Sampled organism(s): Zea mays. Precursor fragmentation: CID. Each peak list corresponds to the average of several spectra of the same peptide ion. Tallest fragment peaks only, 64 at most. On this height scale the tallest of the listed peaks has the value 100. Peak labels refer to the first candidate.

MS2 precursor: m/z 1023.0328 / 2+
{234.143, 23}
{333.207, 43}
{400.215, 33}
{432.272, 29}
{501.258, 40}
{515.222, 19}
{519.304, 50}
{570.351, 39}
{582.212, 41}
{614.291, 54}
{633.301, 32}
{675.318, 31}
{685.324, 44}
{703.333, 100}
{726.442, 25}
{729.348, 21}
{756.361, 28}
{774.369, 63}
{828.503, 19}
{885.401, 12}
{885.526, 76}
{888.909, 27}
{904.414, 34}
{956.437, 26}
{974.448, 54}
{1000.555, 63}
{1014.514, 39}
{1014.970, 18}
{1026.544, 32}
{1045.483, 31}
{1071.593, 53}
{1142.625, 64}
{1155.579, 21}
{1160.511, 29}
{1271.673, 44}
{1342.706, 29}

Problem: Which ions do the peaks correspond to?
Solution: b8 703.333 | y9 885.526 | y12 1142.625 | y10 1000.555 | b9 774.369 | b11 974.448 | b7-H2O 614.291 | y11 1071.593 | y5 519.304 | b8-H2O 685.324 | y13 1271.673 | y3 333.207 | b6 501.258 | precursor-NH3++ 1014.514 | b5 400.215 | b12 1045.483 | y4 432.272 | y14 1342.706 | b13 1160.511 | b9-H2O 756.361 | b11-H2O 956.437 | y2 234.143 | y8 828.503 | b10-H2O 885.401

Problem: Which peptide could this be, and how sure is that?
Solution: AASAVTMAAEAADGPVLSVVSK (99%)